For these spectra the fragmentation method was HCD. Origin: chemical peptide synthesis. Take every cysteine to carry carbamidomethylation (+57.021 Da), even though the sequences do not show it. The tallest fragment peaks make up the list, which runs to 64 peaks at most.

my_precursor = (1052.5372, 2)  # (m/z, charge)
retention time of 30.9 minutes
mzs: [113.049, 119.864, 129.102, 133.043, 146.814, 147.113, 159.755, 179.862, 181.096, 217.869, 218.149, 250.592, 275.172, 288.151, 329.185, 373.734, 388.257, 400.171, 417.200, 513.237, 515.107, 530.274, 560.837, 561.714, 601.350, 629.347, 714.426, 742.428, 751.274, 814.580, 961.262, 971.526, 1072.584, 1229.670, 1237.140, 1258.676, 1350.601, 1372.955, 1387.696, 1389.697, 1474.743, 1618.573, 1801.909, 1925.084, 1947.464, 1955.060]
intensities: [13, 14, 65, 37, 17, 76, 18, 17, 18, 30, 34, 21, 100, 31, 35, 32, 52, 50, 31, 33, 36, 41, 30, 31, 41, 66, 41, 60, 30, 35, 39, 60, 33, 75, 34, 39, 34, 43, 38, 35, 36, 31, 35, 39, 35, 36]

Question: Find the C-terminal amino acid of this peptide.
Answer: Lysine, i.e. K.

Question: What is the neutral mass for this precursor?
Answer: With 1.00728 as the proton mass, (m/z − 1.00728) × 2 = 2103.060 Da.

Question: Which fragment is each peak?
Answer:
147.11  y1 +K
218.15  y2 +A
275.17  y3 +G
388.26  y4 +I
288.15  b2 +MR
417.20  b3 +E
530.27  b4 +I
629.35  b5 +V
742.43  b6 +L
971.53  b8 +TQ
1072.58  b9 +T
1474.74  b13
129.10  y1-H2O
400.17  b3-NH3
601.35  a5
133.04  imm C(cam)

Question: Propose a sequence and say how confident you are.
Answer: MREIVLTQTGQCGNQIGAK (prob. 99%)

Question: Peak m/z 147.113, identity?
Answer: The ion observed at m/z 147.113 is y1. It represents the last residue (K), charge 1+.